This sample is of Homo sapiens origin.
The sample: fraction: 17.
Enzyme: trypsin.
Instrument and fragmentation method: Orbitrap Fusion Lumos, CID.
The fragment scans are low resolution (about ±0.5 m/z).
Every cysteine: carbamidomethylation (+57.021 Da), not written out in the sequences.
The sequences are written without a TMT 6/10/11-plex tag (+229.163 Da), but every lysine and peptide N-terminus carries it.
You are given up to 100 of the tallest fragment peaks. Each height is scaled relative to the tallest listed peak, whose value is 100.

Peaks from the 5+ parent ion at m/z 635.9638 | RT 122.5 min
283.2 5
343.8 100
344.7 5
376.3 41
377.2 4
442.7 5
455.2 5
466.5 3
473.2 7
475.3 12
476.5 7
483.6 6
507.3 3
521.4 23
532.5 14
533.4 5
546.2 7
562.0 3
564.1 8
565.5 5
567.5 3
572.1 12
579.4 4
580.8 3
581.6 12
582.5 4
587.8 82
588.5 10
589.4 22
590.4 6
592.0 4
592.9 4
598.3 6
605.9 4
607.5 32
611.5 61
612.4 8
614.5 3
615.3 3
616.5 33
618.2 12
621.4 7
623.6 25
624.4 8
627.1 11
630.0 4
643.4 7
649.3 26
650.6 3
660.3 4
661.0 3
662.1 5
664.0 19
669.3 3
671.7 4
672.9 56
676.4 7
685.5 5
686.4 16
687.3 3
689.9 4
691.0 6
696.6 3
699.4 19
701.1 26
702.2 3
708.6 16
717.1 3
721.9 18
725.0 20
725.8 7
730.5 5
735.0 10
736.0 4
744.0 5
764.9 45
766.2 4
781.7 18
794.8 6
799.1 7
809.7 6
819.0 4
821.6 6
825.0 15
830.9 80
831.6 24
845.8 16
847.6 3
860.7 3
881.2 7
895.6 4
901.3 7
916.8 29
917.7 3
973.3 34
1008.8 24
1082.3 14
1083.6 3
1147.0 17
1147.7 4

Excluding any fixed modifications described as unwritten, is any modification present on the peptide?
Yes, the following: oxidation on M19.

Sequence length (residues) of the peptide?
Residues: 27.

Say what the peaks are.
y1 +K at 376.3, y2 +V at 475.3, y3 +G at 532.5, y4 +G at 589.4, y5 +P at 686.4, y5²⁺ at 343.8, y10²⁺ at 616.5, y11²⁺ +L at 672.9, y12²⁺ +A at 708.6, y13²⁺ +A at 744.0, b9²⁺ at 581.6, b12²⁺ +SAE at 725.0, b13²⁺ +L at 781.7, b14²⁺ +Q at 845.8, b16²⁺ +AA at 916.8, b17²⁺ +L at 973.3, b18²⁺ +A at 1008.8, b19²⁺ +M[+15.9949] at 1082.3, b20²⁺ +E at 1147.0, y13-H2O²⁺ at 735.0, y1 iso1 at 377.2, y3 iso1 at 533.4, y4 iso1 at 590.4, y5 iso1 at 687.3

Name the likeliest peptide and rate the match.
GLQVRPAPLSAELQAALAM[+15.9949]EPTPGGVK
Certainty: secure

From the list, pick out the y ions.
y1, y2, y3, y4, y5, y10, y11, y12 and y13.